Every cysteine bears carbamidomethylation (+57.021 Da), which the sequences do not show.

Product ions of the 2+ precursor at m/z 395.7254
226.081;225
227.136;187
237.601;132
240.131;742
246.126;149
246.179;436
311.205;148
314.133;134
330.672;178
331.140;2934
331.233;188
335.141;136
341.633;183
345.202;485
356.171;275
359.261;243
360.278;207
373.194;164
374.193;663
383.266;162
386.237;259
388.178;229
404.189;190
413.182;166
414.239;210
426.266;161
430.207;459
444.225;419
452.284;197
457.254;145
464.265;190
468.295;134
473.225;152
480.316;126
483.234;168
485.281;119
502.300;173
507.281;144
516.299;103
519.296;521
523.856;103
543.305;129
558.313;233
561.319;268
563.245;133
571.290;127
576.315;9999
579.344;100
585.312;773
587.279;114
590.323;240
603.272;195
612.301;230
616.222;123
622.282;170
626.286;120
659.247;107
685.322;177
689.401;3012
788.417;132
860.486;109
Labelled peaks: y5 = 576.315 | y6 = 689.401 | internal LGC = 331.140 | y4 = 519.296 | y6²⁺ = 345.202 | internal GCLV = 430.207 | y2 = 246.179 | internal LGCL = 444.225 | y3 = 359.261
Candidates:
1. TLGCLVK | 99%
Modified residues: only the fixed ones
Elemental formula: C34H63N9O10S
Monoisotopic mass: 789.4419 Da
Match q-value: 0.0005
Termini: one end was not made by the enzyme
Order not fixed by the main ion series: V6-K7

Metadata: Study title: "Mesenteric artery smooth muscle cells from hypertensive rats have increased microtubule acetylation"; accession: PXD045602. The origin of the sample is Rattus norvegicus. Experimental condition: material: mesenteric artery; extract: anti-acetylated tubulin immunoprecipitation, trypsin and Glu-C digest. Digestion was done with trypsin. Instrument of acquisition: timsTOF Pro. Processing: isotope clusters collapsed and converted to charge 1; other peaks left as measured.